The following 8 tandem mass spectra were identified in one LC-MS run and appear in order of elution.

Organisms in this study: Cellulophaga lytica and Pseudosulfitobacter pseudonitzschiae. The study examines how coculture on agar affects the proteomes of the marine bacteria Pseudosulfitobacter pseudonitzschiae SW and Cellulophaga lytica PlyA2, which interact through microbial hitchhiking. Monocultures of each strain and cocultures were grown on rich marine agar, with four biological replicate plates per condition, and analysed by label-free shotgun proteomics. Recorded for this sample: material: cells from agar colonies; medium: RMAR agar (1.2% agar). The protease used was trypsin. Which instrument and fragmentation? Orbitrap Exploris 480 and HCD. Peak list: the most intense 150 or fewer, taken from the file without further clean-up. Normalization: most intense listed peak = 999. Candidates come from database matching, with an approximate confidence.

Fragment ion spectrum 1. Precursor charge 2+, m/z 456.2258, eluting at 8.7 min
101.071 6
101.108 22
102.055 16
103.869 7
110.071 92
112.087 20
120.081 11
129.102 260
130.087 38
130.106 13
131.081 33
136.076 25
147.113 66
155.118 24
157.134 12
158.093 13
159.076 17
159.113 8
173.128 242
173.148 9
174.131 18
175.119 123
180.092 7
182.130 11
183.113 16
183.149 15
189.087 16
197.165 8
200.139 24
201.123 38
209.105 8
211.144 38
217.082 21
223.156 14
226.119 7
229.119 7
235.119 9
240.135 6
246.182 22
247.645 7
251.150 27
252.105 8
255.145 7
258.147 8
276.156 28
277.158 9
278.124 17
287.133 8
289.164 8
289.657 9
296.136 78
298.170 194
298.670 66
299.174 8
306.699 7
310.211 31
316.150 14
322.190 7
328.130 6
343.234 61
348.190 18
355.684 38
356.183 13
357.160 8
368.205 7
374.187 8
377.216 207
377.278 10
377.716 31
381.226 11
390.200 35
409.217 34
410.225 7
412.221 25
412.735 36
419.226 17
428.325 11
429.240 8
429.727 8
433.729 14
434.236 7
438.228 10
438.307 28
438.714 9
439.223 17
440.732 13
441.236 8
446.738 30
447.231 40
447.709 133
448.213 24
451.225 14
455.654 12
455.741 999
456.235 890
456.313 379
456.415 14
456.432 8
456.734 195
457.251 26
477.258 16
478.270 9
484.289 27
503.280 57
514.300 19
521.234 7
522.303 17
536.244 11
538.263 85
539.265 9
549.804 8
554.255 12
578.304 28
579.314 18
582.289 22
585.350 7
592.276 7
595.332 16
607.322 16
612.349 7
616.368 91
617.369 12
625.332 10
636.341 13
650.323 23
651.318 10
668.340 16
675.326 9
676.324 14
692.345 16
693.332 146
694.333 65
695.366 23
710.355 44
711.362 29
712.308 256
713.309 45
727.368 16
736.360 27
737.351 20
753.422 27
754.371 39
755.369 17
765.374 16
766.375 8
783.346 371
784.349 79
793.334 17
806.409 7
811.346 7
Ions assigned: {"101.108": "a1", "102.055": "immonium E", "112.087": "immonium R-NH3", "120.081": "immonium F", "158.093": "y1-NH3", "175.119": "y1", "182.130": "b2-H2O", "183.113": "b2-NH3", "200.139": "b2", "287.133": "y2-NH3", "296.136": "b5-NH3^2", "357.160": "b3-NH3", "374.187": "b3", "447.709": "p-NH3^2", "448.213": "p-NH3^2 M+1", "451.225": "y3", "521.234": "y4-NH3", "538.263": "y4", "539.265": "y4 M+1", "712.308": "y5", "713.309": "y5 M+1", "783.346": "y6", "784.349": "y6 M+1"}
Possible sequences:
#1 KAC[+71.0371]SFER	90%
Organism: Cellulophaga lytica
Further peaks fit a co-eluting peptide: SAHLINEK, 2+, precursor 456.25. Ions: y1 147.113, b2 159.076, y2 276.156, y3 390.200, b4 409.217, y4 503.280, b5 522.303, y5 616.368, y6 753.422

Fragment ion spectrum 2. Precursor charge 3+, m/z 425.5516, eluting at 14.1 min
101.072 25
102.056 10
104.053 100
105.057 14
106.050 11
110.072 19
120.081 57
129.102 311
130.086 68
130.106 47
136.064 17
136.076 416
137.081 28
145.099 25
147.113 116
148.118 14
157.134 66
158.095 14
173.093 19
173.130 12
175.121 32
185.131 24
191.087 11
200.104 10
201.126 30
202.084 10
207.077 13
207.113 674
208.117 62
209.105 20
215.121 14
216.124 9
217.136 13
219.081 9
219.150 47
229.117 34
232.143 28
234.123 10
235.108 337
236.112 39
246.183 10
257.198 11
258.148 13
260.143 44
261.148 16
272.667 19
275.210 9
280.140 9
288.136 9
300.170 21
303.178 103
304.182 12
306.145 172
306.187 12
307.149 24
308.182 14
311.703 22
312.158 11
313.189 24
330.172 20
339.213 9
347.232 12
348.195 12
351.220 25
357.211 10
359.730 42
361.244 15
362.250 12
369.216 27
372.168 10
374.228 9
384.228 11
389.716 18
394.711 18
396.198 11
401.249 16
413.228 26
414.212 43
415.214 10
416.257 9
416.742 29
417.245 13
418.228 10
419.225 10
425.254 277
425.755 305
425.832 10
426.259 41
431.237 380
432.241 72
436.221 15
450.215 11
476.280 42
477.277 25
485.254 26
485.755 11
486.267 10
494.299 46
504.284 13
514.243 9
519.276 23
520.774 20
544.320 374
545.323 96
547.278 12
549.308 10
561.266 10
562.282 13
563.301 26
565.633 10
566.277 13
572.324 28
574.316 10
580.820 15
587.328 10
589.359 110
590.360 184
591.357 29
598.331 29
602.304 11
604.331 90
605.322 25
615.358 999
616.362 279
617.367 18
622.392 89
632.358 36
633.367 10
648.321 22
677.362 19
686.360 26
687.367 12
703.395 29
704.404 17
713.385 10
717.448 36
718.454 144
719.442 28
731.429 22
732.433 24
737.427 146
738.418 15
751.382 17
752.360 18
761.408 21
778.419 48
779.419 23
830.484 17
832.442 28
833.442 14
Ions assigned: {"102.056": "immonium E", "110.072": "immonium H", "129.102": "y1-H2O", "130.086": "y1-NH3", "130.106": "y1-H2O M+1", "136.076": "immonium Y", "137.081": "immonium Y M+1", "147.113": "y1", "148.118": "y1 M+1", "207.113": "a2", "208.117": "a2 M+1", "235.108": "b2", "236.112": "b2 M+1", "258.148": "y2-H2O", "280.140": "internal AHA", "288.136": "b3-H2O", "306.145": "b3", "307.149": "b3 M+1", "372.168": "internal YAH", "418.228": "y4", "485.254": "y9^2", "485.755": "y9^2 M+1", "514.243": "b5", "520.774": "y10^2", "547.278": "y5", "602.304": "y11^2", "648.321": "y6", "761.408": "y7", "832.442": "y8", "833.442": "y8 M+1"}
Possible sequences:
#1 AYAHALTEAAEK	99%
Modifications: none
Organism: Cellulophaga lytica
Further peaks fit a co-eluting peptide: LDKFTVK, 2+, precursor 425.76. Ions: b2 229.117, y2 246.183, y3 347.232, b3 357.211, y4 494.299, b4 504.284, y5 622.392, b6 704.404

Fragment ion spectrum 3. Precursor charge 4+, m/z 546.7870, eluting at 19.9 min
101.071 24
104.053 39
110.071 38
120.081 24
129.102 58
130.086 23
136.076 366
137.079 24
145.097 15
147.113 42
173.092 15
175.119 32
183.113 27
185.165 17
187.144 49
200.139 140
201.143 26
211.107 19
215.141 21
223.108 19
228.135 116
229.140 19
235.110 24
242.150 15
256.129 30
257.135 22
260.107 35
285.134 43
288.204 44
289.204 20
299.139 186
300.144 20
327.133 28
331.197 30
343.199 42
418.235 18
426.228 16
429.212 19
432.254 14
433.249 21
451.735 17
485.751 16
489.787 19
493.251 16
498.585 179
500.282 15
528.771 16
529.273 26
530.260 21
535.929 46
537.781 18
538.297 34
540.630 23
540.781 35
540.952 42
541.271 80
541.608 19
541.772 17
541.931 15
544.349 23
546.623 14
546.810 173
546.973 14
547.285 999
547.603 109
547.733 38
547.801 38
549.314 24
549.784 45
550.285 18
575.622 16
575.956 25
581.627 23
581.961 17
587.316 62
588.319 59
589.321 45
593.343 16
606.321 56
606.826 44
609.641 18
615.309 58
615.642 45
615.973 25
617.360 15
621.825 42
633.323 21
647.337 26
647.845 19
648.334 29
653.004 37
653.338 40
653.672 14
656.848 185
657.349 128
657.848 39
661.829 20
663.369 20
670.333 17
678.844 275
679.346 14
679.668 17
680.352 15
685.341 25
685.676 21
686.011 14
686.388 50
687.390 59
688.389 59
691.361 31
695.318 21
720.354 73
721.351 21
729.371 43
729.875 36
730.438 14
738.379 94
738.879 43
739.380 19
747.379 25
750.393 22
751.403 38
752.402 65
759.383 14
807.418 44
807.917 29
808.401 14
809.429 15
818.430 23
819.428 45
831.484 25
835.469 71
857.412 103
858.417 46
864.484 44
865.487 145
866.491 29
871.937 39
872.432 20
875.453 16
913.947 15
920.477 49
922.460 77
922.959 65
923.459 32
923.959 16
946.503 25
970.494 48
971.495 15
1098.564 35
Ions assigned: {"110.071": "immonium H", "129.102": "y1-H2O", "130.086": "y1-NH3", "147.113": "y1", "200.139": "a2", "201.143": "a2 M+1", "211.107": "b2-NH3", "228.135": "b2", "229.140": "b2 M+1", "498.585": "b12^3", "549.314": "y9^2", "581.627": "y14^3", "581.961": "y14^3 M+1", "615.309": "y15^3", "615.642": "y15^3 M+1", "615.973": "y15^3 M+2", "653.004": "y16^3", "653.338": "y16^3 M+1", "653.672": "y16^3 M+2", "663.369": "y11^2", "738.379": "b12-H2O^2", "738.879": "b12-H2O^2 M+1", "739.380": "b12-H2O^2 M+2", "747.379": "b12^2", "750.393": "y12^2", "807.418": "y13^2", "807.917": "y13^2 M+1", "871.937": "y14^2", "872.432": "y14^2 M+1", "913.947": "y15-NH3^2", "922.460": "y15^2", "922.959": "y15^2 M+1", "923.459": "y15^2 M+2", "923.959": "y15^2 M+3", "970.494": "y16-NH3^2"}
Possible sequences:
#1 LNITENC[+71.0371]IDRHLTTRGEK	90%
Organism: Cellulophaga lytica
Further peaks fit a co-eluting peptide: YYTIQIHSSQSPSK, 3+, precursor 546.94. Ions: b2 327.133, y3 331.197, b4 541.271, y6 633.323, y7 720.354, y8 857.412

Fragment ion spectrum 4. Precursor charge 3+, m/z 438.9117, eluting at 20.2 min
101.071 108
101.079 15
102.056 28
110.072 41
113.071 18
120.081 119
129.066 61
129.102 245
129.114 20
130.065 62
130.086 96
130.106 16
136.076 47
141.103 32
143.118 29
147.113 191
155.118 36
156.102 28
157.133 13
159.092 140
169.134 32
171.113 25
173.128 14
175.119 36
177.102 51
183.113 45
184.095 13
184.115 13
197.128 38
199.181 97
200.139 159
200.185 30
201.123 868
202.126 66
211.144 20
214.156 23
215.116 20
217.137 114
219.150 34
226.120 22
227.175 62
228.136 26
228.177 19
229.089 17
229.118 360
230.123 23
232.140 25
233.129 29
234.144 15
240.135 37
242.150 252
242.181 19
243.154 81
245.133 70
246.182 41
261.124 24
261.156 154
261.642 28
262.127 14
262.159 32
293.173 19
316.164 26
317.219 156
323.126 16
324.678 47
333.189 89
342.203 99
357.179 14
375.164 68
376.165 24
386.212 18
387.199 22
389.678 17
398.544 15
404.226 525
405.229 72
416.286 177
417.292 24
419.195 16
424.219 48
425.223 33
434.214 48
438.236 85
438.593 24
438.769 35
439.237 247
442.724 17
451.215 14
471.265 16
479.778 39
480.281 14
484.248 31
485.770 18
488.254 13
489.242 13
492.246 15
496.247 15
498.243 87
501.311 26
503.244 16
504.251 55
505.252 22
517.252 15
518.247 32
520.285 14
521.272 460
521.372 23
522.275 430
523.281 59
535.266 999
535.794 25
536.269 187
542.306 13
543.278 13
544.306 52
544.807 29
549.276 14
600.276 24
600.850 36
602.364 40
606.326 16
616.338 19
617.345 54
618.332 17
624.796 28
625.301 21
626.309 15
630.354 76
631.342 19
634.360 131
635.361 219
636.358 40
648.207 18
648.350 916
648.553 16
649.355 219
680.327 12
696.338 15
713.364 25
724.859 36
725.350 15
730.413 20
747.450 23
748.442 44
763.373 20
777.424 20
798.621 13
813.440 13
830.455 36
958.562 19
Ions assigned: {"102.056": "immonium E", "129.102": "y1-H2O", "130.086": "y1-NH3", "147.113": "y1", "159.092": "immonium W", "200.139": "a2", "228.136": "b2", "246.182": "y2", "293.173": "y5-NH3^2", "317.219": "y3", "357.179": "b3", "416.286": "y4", "417.292": "y4 M+1", "471.265": "y8-NH3^2", "479.778": "y8^2", "480.281": "y8^2 M+1", "535.266": "b9^2", "535.794": "y9-NH3^2", "544.306": "y9^2", "544.807": "y9^2 M+1", "600.850": "y10^2", "602.364": "y5", "696.338": "b6-NH3", "713.364": "b6", "813.440": "y7-NH3", "830.455": "y7", "958.562": "y8"}
Possible sequences:
#1 NLEKNNWVAVK	99%
Modifications: none
Organism: Cellulophaga lytica
Further peaks fit a co-eluting peptide: DIIMATGR, 2+, precursor 438.73. Ions: y1 175.119, b2 229.118, y2 232.140, y3 333.189, b3 342.203, y4 404.226, y6 648.350

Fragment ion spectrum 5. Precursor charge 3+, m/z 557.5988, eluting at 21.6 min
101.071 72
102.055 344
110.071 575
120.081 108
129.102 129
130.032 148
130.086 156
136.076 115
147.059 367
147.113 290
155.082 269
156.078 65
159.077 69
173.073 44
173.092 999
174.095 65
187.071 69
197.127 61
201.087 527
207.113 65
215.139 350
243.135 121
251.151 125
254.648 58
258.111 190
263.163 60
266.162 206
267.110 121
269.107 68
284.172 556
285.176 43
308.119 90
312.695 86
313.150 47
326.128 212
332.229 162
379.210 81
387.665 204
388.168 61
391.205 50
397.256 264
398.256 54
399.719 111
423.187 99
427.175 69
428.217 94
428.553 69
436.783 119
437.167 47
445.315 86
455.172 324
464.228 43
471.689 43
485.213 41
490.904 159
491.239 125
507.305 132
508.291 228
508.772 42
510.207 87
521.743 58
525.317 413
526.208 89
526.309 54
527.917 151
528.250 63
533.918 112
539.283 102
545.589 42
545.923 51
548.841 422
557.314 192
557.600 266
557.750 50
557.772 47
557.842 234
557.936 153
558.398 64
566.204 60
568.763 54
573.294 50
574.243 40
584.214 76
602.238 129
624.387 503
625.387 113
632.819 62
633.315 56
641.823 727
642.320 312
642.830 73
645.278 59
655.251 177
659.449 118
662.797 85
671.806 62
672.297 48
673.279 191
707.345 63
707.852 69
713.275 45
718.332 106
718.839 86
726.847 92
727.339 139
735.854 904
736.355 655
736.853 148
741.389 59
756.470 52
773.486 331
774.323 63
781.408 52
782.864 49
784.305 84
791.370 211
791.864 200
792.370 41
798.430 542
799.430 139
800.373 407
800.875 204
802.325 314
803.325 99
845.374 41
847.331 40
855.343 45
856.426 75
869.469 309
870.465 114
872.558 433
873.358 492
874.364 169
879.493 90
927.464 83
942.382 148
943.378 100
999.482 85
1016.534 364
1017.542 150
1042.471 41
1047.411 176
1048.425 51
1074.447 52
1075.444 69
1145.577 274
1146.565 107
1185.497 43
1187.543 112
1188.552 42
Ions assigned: {"101.071": "immonium Q", "102.055": "immonium E", "110.071": "immonium H", "120.081": "immonium F", "129.102": "y1-H2O", "130.086": "y1-NH3", "147.113": "y1", "159.077": "internal EG-CO", "173.092": "a2", "174.095": "a2 M+1", "187.071": "internal EG", "201.087": "b2", "251.151": "internal LH", "254.648": "y4-NH3^2", "258.111": "b3", "263.163": "y4^2", "266.162": "y2-H2O", "267.110": "internal HE", "269.107": "internal MH", "284.172": "y2", "285.176": "y2 M+1", "312.695": "y5^2", "326.128": "internal GMH", "379.210": "internal QLH", "391.205": "y6-NH3^2", "397.256": "y3", "398.256": "y3 M+1", "399.719": "y6^2", "455.172": "internal EGMH", "485.213": "internal HEFA", "490.904": "y12^3", "491.239": "y12^3 M+1", "507.305": "y4-H2O", "508.291": "y4-NH3", "508.772": "y8^2", "525.317": "y4", "526.208": "b5", "533.918": "y13^3", "557.600": "p^3", "573.294": "y9^2", "624.387": "y5", "625.387": "y5 M+1", "632.819": "y10-H2O^2", "633.315": "y10-H2O^2 M+1", "641.823": "y10^2", "642.320": "y10^2 M+1", "655.251": "b6", "707.345": "y11^2", "707.852": "y11^2 M+1", "726.847": "y12-H2O^2", "727.339": "y12-NH3^2", "735.854": "y12^2", "736.355": "y12^2 M+1", "736.853": "y12^2 M+2", "774.323": "a7", "781.408": "y6-NH3", "784.305": "b7-H2O", "791.370": "y13-H2O^2", "798.430": "y6", "799.430": "y6 M+1", "800.373": "y13^2", "800.875": "y13^2 M+1", "802.325": "b7", "803.325": "b7 M+1", "855.343": "b8-H2O", "869.469": "y7", "870.465": "y7 M+1", "873.358": "b8", "874.364": "b8 M+1", "1016.534": "y8", "1017.542": "y8 M+1", "1047.411": "b9", "1145.577": "y9"}
Possible sequences:
#1 AEGMHEFAC[+71.0371]VQLHK	90%
Organism: Cellulophaga lytica
Further peaks fit a co-eluting peptide: EIVNTLIGKK, 2+, precursor 557.85. Ions: b2 243.135, y3 332.229, y4 445.315, y5 558.398, y6 659.449, y7 773.486, y8 872.558

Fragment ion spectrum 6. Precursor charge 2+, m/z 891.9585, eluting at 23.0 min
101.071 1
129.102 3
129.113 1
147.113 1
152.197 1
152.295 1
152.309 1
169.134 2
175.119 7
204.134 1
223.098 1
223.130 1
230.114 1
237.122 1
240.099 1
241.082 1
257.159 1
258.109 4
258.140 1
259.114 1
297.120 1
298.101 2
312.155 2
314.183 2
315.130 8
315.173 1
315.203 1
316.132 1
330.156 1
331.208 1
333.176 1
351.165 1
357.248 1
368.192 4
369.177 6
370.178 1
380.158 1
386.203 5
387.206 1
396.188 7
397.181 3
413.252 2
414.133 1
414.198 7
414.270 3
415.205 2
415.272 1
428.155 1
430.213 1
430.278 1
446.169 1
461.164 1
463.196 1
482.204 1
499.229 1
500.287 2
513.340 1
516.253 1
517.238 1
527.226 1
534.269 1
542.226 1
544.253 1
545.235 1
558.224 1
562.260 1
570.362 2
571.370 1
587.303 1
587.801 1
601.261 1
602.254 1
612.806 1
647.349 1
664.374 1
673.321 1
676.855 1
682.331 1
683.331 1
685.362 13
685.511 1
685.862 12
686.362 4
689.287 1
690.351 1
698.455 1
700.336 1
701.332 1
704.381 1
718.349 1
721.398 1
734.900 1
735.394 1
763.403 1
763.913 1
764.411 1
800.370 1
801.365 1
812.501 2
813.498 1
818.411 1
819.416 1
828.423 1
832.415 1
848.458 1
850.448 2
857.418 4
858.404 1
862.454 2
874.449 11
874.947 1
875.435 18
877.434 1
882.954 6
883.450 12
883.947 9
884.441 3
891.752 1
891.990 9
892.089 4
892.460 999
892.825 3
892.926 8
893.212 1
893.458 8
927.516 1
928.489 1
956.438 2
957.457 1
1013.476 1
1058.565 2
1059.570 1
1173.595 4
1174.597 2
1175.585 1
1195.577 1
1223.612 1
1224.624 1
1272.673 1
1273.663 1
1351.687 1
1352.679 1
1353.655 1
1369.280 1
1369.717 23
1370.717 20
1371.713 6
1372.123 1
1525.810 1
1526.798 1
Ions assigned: {"101.071": "a1", "129.102": "y1-H2O", "147.113": "y1", "230.114": "a2", "240.099": "b2-H2O", "241.082": "b2-NH3", "258.109": "b2", "259.114": "b2 M+1", "297.120": "b3-H2O", "298.101": "b3-NH3", "312.155": "internal PVD", "315.130": "b3", "316.132": "b3 M+1", "357.248": "y3", "386.203": "a4", "387.206": "a4 M+1", "396.188": "b4-H2O", "414.198": "b4", "414.270": "y4", "415.205": "b4 M+1", "415.272": "y4 M+1", "513.340": "y5", "558.224": "internal PVDMD", "570.362": "y6", "571.370": "y6 M+1", "587.303": "y11^2", "587.801": "y11^2 M+1", "676.855": "y13-NH3^2", "685.362": "y13^2", "685.862": "y13^2 M+1", "686.362": "y13^2 M+2", "698.455": "y7", "734.900": "y14^2", "763.403": "y15^2", "812.501": "y8", "813.498": "y8 M+1", "882.954": "p-H2O^2", "883.450": "p-NH3^2", "883.947": "p-NH3^2 M+1", "927.516": "y9", "1058.565": "y10", "1059.570": "y10 M+1", "1173.595": "y11", "1174.597": "y11 M+1", "1272.673": "y12", "1351.687": "y13-H2O", "1352.679": "y13-NH3", "1369.717": "y13", "1370.717": "y13 M+1", "1371.713": "y13 M+2", "1525.810": "y15"}
Possible sequences:
#1 QEGVPVDMDNKGVGPIK	99%
Modifications: none
Organism: Cellulophaga lytica

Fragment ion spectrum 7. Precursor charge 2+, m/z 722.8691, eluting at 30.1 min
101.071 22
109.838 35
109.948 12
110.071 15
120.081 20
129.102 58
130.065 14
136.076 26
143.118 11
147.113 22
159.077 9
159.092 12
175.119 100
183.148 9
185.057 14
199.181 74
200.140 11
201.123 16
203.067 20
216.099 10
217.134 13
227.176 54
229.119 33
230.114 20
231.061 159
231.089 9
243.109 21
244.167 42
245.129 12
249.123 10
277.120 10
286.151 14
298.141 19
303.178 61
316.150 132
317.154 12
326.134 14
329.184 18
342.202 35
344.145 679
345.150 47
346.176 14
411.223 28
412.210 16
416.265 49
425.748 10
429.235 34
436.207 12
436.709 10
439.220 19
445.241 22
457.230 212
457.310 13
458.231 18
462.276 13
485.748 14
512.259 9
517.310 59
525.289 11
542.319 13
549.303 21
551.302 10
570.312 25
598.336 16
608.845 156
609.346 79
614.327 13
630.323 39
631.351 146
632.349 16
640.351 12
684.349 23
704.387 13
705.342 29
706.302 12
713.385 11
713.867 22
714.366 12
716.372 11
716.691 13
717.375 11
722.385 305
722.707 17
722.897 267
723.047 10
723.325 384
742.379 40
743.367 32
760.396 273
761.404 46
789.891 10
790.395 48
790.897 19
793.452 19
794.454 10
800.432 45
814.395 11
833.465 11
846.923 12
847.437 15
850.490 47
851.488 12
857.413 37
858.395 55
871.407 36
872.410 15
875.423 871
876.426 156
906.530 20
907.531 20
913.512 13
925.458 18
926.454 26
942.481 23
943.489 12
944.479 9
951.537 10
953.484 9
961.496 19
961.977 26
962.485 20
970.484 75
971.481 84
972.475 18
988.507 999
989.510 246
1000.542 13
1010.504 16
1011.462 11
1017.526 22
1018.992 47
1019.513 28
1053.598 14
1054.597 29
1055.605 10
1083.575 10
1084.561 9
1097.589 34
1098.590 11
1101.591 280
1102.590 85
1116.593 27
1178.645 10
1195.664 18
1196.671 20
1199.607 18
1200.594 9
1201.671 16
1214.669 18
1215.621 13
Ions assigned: {"101.071": "immonium Q", "175.119": "y1", "199.181": "internal LL-CO", "201.123": "internal DL-CO", "203.067": "a2", "216.099": "internal NT", "227.176": "internal LL", "229.119": "internal DL", "231.061": "b2", "286.151": "y2-NH3", "303.178": "y2", "316.150": "a3", "317.154": "a3 M+1", "326.134": "b3-H2O", "329.184": "internal NTI", "342.202": "internal DLL", "344.145": "b3", "345.150": "b3 M+1", "416.265": "y3", "429.235": "a4", "439.220": "b4-H2O", "457.230": "b4", "458.231": "b4 M+1", "485.748": "y8-H2O^2", "517.310": "y4", "542.319": "a5", "551.302": "y9^2", "570.312": "b5", "614.327": "y5-NH3", "631.351": "y5", "632.349": "y5 M+1", "713.867": "p-H2O^2", "714.366": "p-H2O^2 M+1", "742.379": "y6-H2O", "743.367": "y6-NH3", "760.396": "y6", "761.404": "y6 M+1", "857.413": "y7-H2O", "858.395": "y7-NH3", "875.423": "y7", "876.426": "y7 M+1", "971.481": "y8-NH3", "988.507": "y8", "989.510": "y8 M+1", "1011.462": "b9-H2O", "1083.575": "y9-H2O", "1084.561": "y9-NH3", "1101.591": "y9", "1102.590": "y9 M+1", "1196.671": "y10-H2O", "1214.669": "y10"}
Possible sequences:
#1 DDLLLDENTIQR	99%
Modifications: none
Organism: Cellulophaga lytica

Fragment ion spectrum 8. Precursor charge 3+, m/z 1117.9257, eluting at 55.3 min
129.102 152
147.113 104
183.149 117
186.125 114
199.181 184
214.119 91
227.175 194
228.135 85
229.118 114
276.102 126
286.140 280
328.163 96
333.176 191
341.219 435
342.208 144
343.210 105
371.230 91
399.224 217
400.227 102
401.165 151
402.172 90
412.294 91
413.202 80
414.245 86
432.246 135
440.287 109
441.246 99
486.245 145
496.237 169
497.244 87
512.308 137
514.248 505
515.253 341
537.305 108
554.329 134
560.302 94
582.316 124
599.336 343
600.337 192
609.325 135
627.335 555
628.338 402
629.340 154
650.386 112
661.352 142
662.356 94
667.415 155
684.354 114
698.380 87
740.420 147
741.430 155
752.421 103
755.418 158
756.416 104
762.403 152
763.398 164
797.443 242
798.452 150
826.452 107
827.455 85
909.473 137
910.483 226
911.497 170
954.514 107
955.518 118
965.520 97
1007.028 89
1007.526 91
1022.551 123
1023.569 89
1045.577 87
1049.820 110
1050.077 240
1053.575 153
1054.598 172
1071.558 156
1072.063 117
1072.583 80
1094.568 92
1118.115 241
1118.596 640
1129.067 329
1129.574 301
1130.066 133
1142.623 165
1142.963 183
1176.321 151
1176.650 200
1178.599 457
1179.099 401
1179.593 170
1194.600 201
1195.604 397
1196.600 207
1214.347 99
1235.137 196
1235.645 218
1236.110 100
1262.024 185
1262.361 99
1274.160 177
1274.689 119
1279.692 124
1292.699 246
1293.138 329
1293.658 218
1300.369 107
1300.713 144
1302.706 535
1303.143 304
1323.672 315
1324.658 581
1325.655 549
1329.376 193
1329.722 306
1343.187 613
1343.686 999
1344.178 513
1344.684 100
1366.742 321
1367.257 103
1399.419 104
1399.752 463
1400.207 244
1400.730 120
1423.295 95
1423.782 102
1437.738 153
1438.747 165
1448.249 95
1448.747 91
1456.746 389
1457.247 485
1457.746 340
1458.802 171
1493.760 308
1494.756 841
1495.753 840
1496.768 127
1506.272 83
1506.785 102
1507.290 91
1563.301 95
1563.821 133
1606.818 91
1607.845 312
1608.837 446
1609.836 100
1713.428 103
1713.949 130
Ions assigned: {"199.181": "a2", "214.119": "internal AAA", "227.175": "b2", "328.163": "internal NVN", "341.219": "b3", "412.294": "a4", "440.287": "b4", "441.246": "internal INVN", "537.305": "b5-NH3", "554.329": "b5", "650.386": "b6-NH3", "667.415": "b6", "752.421": "y7", "954.514": "y19-H2O^2", "965.520": "y10", "1007.028": "y20^2", "1007.526": "y20^2 M+1", "1071.558": "y21^2", "1072.063": "y21^2 M+1", "1094.568": "y11", "1129.067": "y22^2", "1129.574": "y22^2 M+1", "1130.066": "y22^2 M+2", "1178.599": "y23^2", "1179.099": "y23^2 M+1", "1179.593": "y23^2 M+2", "1235.137": "y24^2", "1235.645": "y24^2 M+1", "1279.692": "y13", "1343.187": "y26^2", "1343.686": "y26^2 M+1", "1344.178": "y26^2 M+2", "1344.684": "y26^2 M+3", "1456.746": "y28^2", "1457.247": "y28^2 M+1", "1457.746": "y28^2 M+2", "1506.272": "y29^2", "1506.785": "y29^2 M+1", "1507.290": "y29^2 M+2", "1563.301": "y30^2"}
Possible sequences:
#1 LINVNITDIVDESGYIEALGKEAAAHAINAAR	90%
Modifications: none
Organism: Cellulophaga lytica